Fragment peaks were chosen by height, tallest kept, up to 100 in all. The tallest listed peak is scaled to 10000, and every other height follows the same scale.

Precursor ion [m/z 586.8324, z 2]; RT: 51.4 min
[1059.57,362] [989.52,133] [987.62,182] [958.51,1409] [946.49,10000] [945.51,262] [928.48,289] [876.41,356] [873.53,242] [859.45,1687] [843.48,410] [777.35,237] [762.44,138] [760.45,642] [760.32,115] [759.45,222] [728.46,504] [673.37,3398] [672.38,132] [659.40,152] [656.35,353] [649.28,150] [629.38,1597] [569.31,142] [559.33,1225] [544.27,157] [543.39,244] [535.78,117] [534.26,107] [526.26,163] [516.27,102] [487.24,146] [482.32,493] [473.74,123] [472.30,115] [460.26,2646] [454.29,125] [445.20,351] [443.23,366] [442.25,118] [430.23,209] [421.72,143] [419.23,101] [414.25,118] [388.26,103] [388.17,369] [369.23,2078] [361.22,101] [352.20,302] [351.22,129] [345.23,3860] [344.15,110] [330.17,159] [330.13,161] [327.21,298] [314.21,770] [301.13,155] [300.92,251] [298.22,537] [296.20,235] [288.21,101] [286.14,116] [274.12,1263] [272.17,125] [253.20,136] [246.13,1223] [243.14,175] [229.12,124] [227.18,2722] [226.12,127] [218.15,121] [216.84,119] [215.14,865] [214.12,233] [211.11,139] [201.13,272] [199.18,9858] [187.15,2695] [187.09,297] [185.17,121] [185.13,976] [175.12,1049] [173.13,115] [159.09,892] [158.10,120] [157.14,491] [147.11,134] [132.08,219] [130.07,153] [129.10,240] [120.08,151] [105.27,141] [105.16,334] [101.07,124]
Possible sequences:
* TLDDVFIPPR | 0.90
Calculated monoisotopic mass: 1171.6237 Da
Precursor mass error: +22.6 ppm
Bond coverage: 8 of 9
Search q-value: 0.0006
Protein's organism: Brochothrix thermosphacta
Measured neutral mass: 1171.650 Da
Peak assignments: imm. F at 120.08, y1-17 at 158.10, y1 at 175.12, a2 at 187.15, b2 at 215.14, y2 at 272.17, b3 at 330.17, y3-18 at 351.22, y3-17 at 352.20, y3 at 369.23, b4 at 445.20, y4 at 482.32, a5 at 516.27, b5-18 at 526.26, b5 at 544.27, y5 at 629.38, y6 at 728.46, y7 at 843.48, y8 at 958.51

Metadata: Experimental condition: material: bacterial cells; medium: meat simulation medium; time: exponential growth phase. Digestion of the proteins employed trypsin. Acquisition: HCD on Q Exactive HF-X.